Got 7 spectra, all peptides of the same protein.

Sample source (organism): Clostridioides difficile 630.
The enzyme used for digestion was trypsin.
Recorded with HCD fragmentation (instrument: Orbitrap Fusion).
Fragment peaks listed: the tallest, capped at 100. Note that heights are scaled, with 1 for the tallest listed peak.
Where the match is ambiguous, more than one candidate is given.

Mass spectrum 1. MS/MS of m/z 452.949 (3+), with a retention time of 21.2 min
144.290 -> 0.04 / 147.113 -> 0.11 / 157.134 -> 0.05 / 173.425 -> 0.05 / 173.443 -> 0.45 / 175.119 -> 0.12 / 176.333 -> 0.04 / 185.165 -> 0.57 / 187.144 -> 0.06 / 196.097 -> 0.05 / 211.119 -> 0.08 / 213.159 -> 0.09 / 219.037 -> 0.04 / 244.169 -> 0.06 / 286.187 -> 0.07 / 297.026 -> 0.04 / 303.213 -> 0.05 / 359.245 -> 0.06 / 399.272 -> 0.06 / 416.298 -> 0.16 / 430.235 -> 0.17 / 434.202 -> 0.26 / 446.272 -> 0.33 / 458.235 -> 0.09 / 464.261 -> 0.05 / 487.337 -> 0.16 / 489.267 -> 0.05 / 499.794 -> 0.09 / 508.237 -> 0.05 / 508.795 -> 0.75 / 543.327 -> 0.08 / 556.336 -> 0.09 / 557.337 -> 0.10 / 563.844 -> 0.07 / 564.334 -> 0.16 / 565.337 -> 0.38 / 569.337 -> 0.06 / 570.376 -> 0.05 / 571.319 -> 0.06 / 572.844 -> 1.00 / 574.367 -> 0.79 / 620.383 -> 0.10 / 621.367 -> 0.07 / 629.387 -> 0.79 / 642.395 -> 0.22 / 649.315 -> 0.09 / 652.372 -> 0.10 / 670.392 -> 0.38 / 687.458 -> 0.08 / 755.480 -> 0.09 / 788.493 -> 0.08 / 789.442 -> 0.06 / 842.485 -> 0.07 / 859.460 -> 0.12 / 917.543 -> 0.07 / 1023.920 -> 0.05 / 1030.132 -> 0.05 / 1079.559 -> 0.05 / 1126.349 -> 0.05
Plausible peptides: {"VIARETISALRK": "99%"}
Labelled peaks:
147.113 → y1
185.165 → a2
213.159 → b2
244.169 → y4^2+
286.187 → y2-NH3
303.213 → y2
399.272 → y3-NH3
416.298 → y3
458.235 → internal ARET
487.337 → y4
557.337 → y5-NH3
563.844 → y10-H2O^2+
564.334 → y10-NH3^2+
569.337 → b5
572.844 → y10^2+
574.367 → y5
620.383 → y11-H2O^2+
629.387 → y11^2+
642.395 → a6
652.372 → b6-H2O
670.392 → b6
687.458 → y6
788.493 → y7
917.543 → y8

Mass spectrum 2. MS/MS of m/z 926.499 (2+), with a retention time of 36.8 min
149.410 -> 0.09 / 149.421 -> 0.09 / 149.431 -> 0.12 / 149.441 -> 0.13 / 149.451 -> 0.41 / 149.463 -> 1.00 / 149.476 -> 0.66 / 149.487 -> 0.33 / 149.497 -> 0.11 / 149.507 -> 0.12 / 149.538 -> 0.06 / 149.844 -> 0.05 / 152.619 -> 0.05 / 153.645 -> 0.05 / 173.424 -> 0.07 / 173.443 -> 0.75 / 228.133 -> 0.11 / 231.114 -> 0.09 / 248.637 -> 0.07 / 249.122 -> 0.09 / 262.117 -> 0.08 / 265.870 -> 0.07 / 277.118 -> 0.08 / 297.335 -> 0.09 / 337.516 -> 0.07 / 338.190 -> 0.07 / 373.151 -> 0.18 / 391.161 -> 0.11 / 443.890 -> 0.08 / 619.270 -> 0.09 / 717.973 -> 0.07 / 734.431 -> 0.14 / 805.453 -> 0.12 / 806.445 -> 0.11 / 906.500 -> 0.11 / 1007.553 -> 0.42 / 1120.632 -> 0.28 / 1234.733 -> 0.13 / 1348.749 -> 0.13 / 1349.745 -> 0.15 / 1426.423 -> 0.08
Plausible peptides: {"EFNLDIITTAPSVIYR": "99%"}
Labelled peaks:
249.122 → a2
277.118 → b2
373.151 → b3-H2O
391.161 → b3
619.270 → b5
805.453 → y7
906.500 → y8
1007.553 → y9
1120.632 → y10
1348.749 → y12
1349.745 → y12 isotope

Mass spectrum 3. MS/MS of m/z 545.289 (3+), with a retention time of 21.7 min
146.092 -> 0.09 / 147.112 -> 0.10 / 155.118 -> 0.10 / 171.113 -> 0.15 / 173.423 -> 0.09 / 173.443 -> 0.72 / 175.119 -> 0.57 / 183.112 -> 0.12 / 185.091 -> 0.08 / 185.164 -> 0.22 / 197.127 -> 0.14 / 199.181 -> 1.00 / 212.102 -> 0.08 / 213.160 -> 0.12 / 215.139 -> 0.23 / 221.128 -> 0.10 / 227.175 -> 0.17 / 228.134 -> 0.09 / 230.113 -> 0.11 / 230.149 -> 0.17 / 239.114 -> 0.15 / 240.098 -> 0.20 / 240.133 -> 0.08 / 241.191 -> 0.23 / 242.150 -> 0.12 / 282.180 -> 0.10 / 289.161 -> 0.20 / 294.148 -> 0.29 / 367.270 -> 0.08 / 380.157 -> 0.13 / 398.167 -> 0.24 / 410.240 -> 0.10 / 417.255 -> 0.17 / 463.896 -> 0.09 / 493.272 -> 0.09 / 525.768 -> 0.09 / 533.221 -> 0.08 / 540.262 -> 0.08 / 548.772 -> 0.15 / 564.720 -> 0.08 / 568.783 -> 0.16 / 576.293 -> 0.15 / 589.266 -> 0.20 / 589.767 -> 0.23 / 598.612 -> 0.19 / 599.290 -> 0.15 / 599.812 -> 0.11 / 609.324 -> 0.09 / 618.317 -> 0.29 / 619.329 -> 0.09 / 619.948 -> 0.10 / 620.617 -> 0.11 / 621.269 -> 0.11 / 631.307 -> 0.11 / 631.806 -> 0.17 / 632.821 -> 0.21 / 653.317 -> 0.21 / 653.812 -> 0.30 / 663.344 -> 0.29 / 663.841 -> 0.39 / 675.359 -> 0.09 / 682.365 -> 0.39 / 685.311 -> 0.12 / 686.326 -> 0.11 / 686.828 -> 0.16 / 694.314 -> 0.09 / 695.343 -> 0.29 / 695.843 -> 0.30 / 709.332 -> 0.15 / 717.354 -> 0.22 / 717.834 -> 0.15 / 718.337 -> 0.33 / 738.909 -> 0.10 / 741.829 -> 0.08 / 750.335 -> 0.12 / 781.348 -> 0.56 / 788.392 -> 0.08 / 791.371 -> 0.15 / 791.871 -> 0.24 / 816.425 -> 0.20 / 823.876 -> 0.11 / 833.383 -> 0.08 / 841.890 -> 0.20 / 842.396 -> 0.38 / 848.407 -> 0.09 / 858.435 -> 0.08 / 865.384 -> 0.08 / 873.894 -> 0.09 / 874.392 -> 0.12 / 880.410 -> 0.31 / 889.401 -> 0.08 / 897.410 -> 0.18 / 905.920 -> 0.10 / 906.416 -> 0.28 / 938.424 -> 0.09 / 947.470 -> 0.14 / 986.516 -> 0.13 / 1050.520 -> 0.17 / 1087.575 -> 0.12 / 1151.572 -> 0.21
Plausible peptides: {"LIQQTGLVSERDM[+15.9949]K": "99%"}
Labelled peaks:
147.112 → y1
199.181 → a2
227.175 → b2
230.149 → y2-CH4SO
294.148 → y2
525.768 → y9^2+
576.293 → y10^2+
631.307 → y11-H2O^2+
631.806 → y11-NH3^2+
694.314 → y5
695.343 → y12-H2O^2+
695.843 → y12-NH3^2+
717.354 → y6-CH4SO
781.348 → y6
880.410 → y7
1050.520 → y9
1087.575 → y10-CH4SO
1151.572 → y10

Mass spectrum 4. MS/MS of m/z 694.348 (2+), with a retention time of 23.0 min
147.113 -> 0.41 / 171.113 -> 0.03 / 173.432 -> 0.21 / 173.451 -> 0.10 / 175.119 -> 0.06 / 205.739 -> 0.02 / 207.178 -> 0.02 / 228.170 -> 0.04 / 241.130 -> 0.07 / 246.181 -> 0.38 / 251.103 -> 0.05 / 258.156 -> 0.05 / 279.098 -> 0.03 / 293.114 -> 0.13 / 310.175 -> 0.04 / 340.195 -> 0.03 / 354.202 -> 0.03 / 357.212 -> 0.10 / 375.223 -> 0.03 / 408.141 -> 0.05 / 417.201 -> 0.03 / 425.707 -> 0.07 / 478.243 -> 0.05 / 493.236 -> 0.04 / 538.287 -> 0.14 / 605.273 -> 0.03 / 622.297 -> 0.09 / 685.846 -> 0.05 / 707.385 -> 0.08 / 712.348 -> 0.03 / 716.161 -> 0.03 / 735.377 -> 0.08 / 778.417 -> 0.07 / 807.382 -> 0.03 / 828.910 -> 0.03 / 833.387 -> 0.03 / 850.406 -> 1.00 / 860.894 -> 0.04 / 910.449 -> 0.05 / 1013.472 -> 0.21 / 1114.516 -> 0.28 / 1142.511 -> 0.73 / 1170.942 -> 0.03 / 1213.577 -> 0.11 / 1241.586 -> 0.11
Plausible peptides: {"TRGYGSLDYEVK": "99%"}
Labelled peaks:
147.113 → y1
228.170 → y2-H2O
241.130 → b2-NH3
246.181 → y2
251.103 → internal DY-CO
258.156 → b2
279.098 → internal DY
293.114 → internal YE
357.212 → y3-H2O
375.223 → y3
408.141 → internal DYE
425.707 → b8^2+
478.243 → b4
538.287 → y4
605.273 → b6-NH3
622.297 → b6
707.385 → a7
735.377 → b7
833.387 → b8-NH3
850.406 → b8
910.449 → y8
1013.472 → b9
1114.516 → a10
1142.511 → b10
1241.586 → b11

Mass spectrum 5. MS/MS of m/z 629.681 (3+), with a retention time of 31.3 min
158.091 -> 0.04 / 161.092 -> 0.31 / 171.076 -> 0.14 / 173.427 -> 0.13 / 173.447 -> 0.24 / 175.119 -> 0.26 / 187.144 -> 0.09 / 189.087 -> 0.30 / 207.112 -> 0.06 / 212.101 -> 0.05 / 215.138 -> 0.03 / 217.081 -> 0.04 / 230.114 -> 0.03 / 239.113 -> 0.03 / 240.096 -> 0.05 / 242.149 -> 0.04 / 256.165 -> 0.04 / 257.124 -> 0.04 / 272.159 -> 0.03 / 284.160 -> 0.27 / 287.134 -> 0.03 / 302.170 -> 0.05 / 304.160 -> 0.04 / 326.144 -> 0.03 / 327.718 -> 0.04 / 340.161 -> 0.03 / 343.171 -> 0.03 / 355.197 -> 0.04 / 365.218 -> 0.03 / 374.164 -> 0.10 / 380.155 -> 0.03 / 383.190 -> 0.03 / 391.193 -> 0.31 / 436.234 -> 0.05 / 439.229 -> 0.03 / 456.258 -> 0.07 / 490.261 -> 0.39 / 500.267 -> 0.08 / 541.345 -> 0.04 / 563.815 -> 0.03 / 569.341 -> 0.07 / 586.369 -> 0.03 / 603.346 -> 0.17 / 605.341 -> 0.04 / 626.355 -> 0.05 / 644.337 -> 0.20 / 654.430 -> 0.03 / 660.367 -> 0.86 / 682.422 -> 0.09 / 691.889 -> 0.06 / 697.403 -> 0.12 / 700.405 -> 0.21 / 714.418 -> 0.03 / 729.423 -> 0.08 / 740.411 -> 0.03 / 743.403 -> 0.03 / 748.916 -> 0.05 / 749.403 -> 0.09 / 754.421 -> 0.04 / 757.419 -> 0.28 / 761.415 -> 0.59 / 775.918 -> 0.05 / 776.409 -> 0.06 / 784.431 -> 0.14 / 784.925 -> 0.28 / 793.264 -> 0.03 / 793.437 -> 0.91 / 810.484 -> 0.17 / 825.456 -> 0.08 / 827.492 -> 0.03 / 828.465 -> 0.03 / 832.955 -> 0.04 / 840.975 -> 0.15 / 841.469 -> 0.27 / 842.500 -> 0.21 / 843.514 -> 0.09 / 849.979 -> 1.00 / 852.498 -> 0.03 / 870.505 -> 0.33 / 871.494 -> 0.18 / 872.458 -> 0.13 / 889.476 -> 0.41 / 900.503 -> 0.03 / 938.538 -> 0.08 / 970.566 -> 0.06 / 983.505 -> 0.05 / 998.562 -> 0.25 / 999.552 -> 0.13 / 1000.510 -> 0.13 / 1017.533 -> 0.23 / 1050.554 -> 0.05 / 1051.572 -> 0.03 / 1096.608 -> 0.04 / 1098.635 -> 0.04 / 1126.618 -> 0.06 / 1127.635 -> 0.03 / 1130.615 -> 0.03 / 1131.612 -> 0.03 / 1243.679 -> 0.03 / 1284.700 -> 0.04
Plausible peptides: {"STLADRLIQQTGLVSER": "99%"}
Labelled peaks:
158.091 → y1-NH3
161.092 → a2
171.076 → b2-H2O
175.119 → y1
187.144 → internal TL-CO
189.087 → b2
212.101 → internal QT-H2O
215.138 → internal TL
217.081 → internal SE
230.114 → internal QT
242.149 → internal IQ
257.124 → internal QQ
272.159 → internal TGL
284.160 → b3-H2O
287.134 → y2-NH3
302.170 → b3
304.160 → y2
343.171 → internal ADR
355.197 → b4-H2O
374.164 → y3-NH3
391.193 → y3
436.234 → y8-H2O^2+
456.258 → internal LADR
490.261 → y4
500.267 → y9-H2O^2+
563.815 → b10^2+
603.346 → y5
644.337 → b6
660.367 → y6
691.889 → y12-NH3^2+
700.405 → y12^2+
729.423 → a7
740.411 → b14-NH3^2+
743.403 → y7-H2O
749.403 → y13-NH3^2+
757.419 → b7
761.415 → y7
784.431 → y14-H2O^2+
784.925 → y14-NH3^2+
793.437 → y14^2+
840.975 → y15-H2O^2+
841.469 → y15-NH3^2+
849.979 → y15^2+
852.498 → b8-H2O
870.505 → b8
889.476 → y8
900.503 → y16^2+
970.566 → a9
998.562 → b9
1000.510 → y9-NH3
1017.533 → y9
1126.618 → b10
1130.615 → y10
1131.612 → y10 isotope
1284.700 → b12

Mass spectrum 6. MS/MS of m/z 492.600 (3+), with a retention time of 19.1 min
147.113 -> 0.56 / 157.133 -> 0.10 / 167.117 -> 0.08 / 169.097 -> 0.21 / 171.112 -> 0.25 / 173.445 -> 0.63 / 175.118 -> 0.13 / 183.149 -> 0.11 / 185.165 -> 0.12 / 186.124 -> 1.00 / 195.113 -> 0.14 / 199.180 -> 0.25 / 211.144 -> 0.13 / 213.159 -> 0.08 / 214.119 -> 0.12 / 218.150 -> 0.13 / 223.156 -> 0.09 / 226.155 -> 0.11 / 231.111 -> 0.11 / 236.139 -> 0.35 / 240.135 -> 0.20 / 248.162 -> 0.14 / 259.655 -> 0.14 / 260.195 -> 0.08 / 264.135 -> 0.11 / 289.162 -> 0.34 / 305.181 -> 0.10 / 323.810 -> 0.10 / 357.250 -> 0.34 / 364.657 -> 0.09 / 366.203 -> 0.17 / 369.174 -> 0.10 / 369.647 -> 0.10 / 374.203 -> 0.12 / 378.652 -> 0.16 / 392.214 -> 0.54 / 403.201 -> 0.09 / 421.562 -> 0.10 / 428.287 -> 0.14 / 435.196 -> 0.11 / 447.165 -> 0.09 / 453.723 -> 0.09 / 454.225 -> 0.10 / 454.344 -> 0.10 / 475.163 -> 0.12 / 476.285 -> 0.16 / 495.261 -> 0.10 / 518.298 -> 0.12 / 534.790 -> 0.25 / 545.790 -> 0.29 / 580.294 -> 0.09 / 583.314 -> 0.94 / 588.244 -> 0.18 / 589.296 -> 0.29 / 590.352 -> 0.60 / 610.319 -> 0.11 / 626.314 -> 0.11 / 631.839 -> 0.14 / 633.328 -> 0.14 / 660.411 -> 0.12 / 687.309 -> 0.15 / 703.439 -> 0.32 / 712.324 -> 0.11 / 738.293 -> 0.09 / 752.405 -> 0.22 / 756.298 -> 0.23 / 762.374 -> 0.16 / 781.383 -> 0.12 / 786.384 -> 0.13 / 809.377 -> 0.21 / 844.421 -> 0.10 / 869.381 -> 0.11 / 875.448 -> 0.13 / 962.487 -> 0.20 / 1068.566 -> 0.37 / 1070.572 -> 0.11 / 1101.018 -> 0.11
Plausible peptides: {"NVPPPKGDNEAPLK": "99%"}
Labelled peaks:
147.113 → y1
186.124 → a2
214.119 → b2
260.195 → y2
357.250 → y3
421.562 → y12^3+
428.287 → y4
534.790 → y10^2+
583.314 → y11^2+
631.839 → y12^2+
1068.566 → y10

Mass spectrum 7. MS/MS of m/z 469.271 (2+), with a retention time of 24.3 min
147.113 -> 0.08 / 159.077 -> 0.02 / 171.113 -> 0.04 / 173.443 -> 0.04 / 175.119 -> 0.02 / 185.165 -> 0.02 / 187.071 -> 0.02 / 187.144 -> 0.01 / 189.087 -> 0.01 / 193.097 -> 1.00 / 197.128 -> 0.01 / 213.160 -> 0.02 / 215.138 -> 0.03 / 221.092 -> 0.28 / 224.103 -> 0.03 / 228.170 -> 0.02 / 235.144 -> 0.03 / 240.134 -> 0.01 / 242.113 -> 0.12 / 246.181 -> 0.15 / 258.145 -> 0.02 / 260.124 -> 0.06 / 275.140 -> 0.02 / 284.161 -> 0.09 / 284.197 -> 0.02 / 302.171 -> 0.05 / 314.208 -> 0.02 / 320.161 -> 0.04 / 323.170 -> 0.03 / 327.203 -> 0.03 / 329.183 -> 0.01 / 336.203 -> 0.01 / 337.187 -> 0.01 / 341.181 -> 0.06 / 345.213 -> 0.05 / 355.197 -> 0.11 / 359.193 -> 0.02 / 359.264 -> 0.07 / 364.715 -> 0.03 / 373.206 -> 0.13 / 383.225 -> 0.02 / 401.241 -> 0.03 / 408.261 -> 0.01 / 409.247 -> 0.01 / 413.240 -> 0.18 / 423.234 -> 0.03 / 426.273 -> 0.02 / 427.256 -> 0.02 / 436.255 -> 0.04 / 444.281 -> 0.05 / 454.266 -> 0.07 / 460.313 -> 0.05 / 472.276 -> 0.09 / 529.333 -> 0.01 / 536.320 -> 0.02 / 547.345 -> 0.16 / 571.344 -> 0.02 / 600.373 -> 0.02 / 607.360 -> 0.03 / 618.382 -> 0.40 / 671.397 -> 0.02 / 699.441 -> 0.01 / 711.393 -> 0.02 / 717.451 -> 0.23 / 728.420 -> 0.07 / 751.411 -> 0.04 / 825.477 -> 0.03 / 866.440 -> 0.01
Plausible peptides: {"GYVASTLVK": "99%"}
Labelled peaks:
147.113 → y1
159.077 → internal AS
171.113 → internal VA
185.165 → internal LV-CO
187.144 → internal TL-CO
189.087 → internal ST
193.097 → a2
197.128 → internal TL-H2O
213.160 → internal LV
215.138 → internal TL
221.092 → b2
228.170 → y2-H2O
240.134 → internal VAS-H2O
242.113 → internal AST-H2O
246.181 → y2
258.145 → internal VAS
260.124 → internal AST
284.161 → internal STL-H2O
302.171 → internal STL
314.208 → internal TLV
320.161 → b3
359.193 → internal VAST
359.264 → y3
373.206 → internal ASTL
401.241 → internal STLV
460.313 → y4
529.333 → y5-H2O
547.345 → y5
600.373 → y6-H2O
618.382 → y6
699.441 → y7-H2O
717.451 → y7

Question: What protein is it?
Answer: Elongation factor 4 (lepA, Q182F4).

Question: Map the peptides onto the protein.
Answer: STLADRLIQQTGLVSER (22-38), LIQQTGLVSERDMK (28-41), NVPPPKGDNEAPLK (183-196), EFNLDIITTAPSVIYR (362-377), TRGYGSLDYEVK (467-478), GYVASTLVK (479-487), VIARETISALRK (541-552).

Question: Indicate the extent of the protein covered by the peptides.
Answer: Of 601 residues, they cover 83 (14%).